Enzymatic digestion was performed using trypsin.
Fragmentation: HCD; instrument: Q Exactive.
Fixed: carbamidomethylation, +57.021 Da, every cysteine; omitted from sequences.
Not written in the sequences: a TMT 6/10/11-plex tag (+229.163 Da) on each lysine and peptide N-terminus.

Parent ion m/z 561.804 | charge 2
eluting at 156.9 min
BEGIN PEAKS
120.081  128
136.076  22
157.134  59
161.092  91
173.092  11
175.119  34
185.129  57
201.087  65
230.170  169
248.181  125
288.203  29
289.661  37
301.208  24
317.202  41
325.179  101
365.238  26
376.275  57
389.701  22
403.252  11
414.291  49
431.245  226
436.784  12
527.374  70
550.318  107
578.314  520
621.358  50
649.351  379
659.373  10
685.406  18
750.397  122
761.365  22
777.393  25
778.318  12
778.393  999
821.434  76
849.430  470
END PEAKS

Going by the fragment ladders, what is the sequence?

Converting the precursor at m/z 561.804 (2+) to neutral mass gives 1121.593 Da.

b ladder, starting at 1.007 for a proton, read from the N-terminus:
b1 317.202: +316.195 = S with the terminal +229.16
b2 431.245: +114.043 = N
b3 578.314: +147.069 = F
b4 649.351: +71.037 = A
b5 778.393: +129.042 = E
b6 849.430: +71.037 = A
What is left from the last b ion to MH+ less water: 255.16 = maybe R + V; order not shown

Together the steps give SNFAEA[255.16 Da], with each open stretch written as its mass.

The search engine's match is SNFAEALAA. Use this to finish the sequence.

Gap 255.16 -> LAA (255.158)
Total: 1121.592 Da calculated, 1121.593 Da from the precursor.

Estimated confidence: 99%
Fragment ions: y2+ 161.092 | b1+ 317.202 | b2+ 431.245 | b3+ 578.314 | b4+ 649.351 | b5+ 778.393 | b6+ 849.430 | b5-NH3+ 761.365 | a2+ 403.252 | a3+ 550.318 | a4+ 621.358 | a5+ 750.397 | a6+ 821.434 | internal AL-CO 157.134 | internal AE-CO 173.092 | internal AL 185.129 | internal AE 201.087 | immonium F 120.081 | tag ion 230.170